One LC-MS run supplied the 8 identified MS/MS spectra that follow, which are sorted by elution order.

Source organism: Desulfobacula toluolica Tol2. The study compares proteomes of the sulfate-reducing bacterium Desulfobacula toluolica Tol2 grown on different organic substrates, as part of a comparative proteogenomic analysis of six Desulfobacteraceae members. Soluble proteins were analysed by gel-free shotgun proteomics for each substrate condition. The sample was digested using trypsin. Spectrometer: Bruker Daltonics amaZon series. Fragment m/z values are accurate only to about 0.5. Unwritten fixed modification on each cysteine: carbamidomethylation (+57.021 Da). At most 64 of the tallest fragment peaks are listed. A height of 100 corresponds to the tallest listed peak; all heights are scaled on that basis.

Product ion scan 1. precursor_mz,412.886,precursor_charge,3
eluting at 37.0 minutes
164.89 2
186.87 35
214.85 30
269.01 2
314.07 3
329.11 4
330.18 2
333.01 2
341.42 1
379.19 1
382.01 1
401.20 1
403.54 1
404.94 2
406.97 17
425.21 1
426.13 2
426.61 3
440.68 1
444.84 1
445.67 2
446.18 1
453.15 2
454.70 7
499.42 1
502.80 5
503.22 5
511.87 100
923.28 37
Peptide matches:
* TIVVDHSGVPGR, 0.98
Bonds covered: 3 of 11; Protein's organism: Desulfobacula toluolica
Explained peaks: 511.87: y10^2; 923.28: y9; 186.87: a2; 214.85: b2 or y4^2; 406.97: p-H2O^3; 454.70: b9^2; 502.80: y10-H2O^2; 329.11: y3; 314.07: b3; 164.89: y3^2; 453.15: y9-H2O^2; 445.67: b9-H2O^2

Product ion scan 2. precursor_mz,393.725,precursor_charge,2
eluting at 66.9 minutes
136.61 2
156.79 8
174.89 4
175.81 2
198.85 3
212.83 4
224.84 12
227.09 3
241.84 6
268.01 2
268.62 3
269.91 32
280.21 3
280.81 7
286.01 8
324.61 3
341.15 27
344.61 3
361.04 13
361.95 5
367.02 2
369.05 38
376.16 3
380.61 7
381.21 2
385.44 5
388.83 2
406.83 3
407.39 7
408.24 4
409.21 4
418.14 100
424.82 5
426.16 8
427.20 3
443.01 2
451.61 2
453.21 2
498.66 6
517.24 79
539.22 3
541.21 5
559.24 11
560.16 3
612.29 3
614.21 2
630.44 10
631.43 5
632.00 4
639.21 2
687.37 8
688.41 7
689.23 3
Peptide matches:
* VGIVGWR, 0.99
Bonds covered: 6 of 6; Protein's organism: Desulfobacula toluolica
Explained peaks: 418.14: y3; 517.24: y4; 369.05: b4; 269.91: b3; 341.15: a4; 361.04: y2; 630.44: y5; 687.37: y6; 426.16: b5; 631.43: y5+i; 174.89: y1; 612.29: b6; 427.20: b5+i

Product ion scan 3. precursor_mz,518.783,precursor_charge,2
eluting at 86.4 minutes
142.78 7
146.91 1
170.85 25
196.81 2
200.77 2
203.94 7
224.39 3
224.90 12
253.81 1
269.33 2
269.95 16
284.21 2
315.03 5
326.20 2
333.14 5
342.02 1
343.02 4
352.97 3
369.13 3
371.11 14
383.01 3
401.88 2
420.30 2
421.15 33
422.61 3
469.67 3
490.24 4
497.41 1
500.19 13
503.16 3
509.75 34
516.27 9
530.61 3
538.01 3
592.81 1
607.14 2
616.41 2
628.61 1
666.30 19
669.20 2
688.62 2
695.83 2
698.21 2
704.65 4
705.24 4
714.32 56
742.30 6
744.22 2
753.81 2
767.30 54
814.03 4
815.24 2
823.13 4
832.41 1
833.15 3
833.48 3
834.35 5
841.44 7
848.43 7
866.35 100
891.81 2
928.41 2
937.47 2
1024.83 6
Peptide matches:
* VAVTFWEGK, 0.99
Bonds covered: 6 of 8; Protein's organism: Desulfobacula toluolica
Explained peaks: 866.35: y7; 767.30: y6; 509.75: p-H2O^2; 170.85: b2; 666.30: y5; 269.95: b3; 371.11: b4; 500.19: b5-H2O; 848.43: y7-H2O; 203.94: y2; 333.14: y3; 315.03: y3-H2O; 490.24: a5; 833.48: b7; 937.47: y8

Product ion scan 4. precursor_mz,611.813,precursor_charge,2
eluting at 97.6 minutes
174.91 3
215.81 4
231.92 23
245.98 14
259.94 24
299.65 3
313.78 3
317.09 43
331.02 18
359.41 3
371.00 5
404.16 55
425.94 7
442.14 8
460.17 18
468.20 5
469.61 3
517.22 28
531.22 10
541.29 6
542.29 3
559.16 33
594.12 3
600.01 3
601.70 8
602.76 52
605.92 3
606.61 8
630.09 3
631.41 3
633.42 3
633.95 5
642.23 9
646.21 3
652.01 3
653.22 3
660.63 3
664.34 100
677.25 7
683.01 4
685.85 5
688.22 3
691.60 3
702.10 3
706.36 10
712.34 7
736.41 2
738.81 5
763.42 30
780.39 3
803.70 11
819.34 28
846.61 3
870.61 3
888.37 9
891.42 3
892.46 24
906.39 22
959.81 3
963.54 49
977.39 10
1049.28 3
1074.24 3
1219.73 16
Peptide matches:
* CVAEVFLSAAR, 0.99
Bonds covered: 9 of 10; Protein's organism: Desulfobacula toluolica
Explained peaks: 664.34: y6; 404.16: y4; 602.76: p-H2O^2; 963.54: y9; 317.09: y3; 559.16: b5; 763.42: y7; 819.34: b7; 517.22: y5; 259.94: b2; 892.46: y8; 231.92: a2; 906.39: b8; 331.02: b3; 460.17: b4; 245.98: y2; 977.39: b9; 706.36: b6; 531.22: a5; 888.37: b8-H2O; 442.14: b4-H2O; 541.29: b5-H2O; 646.21: y6-H2O; 174.91: y1; 688.22: b6-H2O

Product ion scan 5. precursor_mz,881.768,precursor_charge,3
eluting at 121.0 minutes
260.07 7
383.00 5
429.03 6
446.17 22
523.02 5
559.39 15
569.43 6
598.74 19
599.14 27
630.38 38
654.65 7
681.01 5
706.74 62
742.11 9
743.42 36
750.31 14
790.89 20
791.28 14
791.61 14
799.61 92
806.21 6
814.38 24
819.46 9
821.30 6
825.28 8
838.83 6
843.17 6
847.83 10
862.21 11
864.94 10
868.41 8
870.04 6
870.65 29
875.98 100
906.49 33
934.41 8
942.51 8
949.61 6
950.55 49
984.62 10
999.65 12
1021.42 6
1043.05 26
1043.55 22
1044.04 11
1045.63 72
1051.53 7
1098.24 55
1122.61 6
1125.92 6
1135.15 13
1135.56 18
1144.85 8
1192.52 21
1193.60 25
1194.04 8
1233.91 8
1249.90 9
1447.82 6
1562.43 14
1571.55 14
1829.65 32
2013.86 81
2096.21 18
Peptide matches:
* STLVFGHKNPDTDSVCAAIALADLK, 0.99
Bonds covered: 15 of 24; Protein's organism: Desulfobacula toluolica
Explained peaks: 875.98: p-H2O^3; 799.61: b15^2; 2013.86: b19; 1045.63: y10; 706.74: b13^2; 950.55: b18^2; 630.38: y6; 743.42: y7; 906.49: b17-H2O^2; 1829.65: b17; 870.65: b8; 599.14: b11^2; 1043.05: b20^2; 814.38: y8; 446.17: y4; 1192.52: b23^2; 790.89: b15-H2O^2; 1135.56: b22^2; 2096.21: y20; 559.39: y5; 750.31: b14^2; 984.62: b9; 819.46: y23^3; 1144.85: y11; 868.41: y9-NH3; 260.07: y2; 821.30: y16-H2O^2; 1447.82: y14; 1125.92: b22-H2O^2

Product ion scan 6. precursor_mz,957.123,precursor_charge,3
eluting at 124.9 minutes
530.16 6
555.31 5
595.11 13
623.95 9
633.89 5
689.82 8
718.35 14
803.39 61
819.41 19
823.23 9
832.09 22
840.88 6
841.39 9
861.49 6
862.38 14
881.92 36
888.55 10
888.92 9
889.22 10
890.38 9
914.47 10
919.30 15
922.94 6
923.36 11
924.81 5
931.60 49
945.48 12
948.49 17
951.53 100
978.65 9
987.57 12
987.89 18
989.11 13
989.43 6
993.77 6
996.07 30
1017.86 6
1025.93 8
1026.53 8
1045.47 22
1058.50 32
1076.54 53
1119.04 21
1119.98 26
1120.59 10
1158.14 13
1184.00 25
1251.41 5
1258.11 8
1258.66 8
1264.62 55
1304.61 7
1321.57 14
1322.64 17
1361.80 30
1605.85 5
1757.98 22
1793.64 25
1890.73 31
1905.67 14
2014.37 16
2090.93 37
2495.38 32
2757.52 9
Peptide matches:
* INFEEFVQTRPMSTIQETYAEAHK, 0.99
Bonds covered: 17 of 23; Protein's organism: Desulfobacula toluolica
Explained peaks: 951.53: p-H2O^3; 803.39: y14^2; 1264.62: b10; 1076.54: y9; 881.92: y15^2; 2495.38: y21; 1058.50: y9-H2O; 996.07: y17^2; 1361.80: b11; 1184.00: y20^2; 832.09: b14-H2O^2; 1045.47: y18^2; 1119.04: y19^2; 819.41: y7; 948.49: y8; 718.35: y6; 862.38: b7-NH3; 1321.57: y22^2; 1158.14: b19^2; 888.55: b15-H2O^2; 841.39: b14^2; 623.95: b10-H2O^2; 689.82: y12^2; 1025.93: b17^2; 1258.11: b21^2; 922.94: y16-H2O^2; 989.43: b8-H2O; 861.49: b7-H2O; 1605.85: y14; 555.31: y5

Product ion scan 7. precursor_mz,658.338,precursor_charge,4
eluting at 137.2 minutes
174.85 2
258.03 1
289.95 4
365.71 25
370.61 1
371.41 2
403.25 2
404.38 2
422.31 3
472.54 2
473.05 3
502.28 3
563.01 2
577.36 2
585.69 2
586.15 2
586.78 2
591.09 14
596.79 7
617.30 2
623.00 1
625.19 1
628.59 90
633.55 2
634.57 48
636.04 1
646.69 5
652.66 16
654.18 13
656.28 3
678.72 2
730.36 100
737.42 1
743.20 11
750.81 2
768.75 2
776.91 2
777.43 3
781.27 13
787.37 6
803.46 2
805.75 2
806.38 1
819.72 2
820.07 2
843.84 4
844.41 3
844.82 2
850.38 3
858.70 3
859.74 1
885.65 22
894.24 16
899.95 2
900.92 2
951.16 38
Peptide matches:
* AKEYIDKGDLVPDEITIPMVLDR, 0.99
Bonds covered: 6 of 22; Protein's organism: Desulfobacula toluolica
Explained peaks: 730.36: y6; 634.57: b17^3; 951.16: b17^2; 365.71: y6^2; 885.65: b16-H2O^2; 894.24: b16^2; 654.18: p-H2O^4; 781.27: b21^3; 596.79: b16^3; 787.37: b14^2; 289.95: y2; 843.84: b15^2; 502.28: y4; 656.28: b12-H2O^2; 422.31: y7^2; 577.36: a5

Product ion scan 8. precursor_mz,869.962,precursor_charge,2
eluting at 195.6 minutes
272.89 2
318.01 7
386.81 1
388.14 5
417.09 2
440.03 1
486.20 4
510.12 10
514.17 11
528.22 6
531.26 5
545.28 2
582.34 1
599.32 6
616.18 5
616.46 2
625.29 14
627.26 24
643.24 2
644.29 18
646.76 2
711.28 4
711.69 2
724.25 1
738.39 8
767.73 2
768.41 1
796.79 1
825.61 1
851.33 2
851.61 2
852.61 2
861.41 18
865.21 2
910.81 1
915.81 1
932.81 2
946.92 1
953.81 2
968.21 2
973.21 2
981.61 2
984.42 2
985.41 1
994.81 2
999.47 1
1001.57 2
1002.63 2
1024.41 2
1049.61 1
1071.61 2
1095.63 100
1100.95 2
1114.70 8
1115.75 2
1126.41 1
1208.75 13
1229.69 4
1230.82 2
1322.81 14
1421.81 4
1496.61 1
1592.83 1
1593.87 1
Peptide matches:
* FGIVNLPFLIDSFEK, 0.99
Bonds covered: 9 of 14; Protein's organism: Desulfobacula toluolica
Explained peaks: 1095.63: y9; 627.26: b6-NH3; 644.29: b6; 1322.81: y11; 625.29: y5; 1208.75: y10; 514.17: b5-NH3; 510.12: y4; 738.39: y6; 1114.70: b10; 531.26: b5; 1421.81: y12; 711.28: y12^2; 1229.69: b11; 1230.82: b11+i; 616.46: a6; 981.61: y8-NH3; 1115.75: b10+i; 851.33: y7; 1001.57: b9; 1592.83: b14; 1593.87: b14+i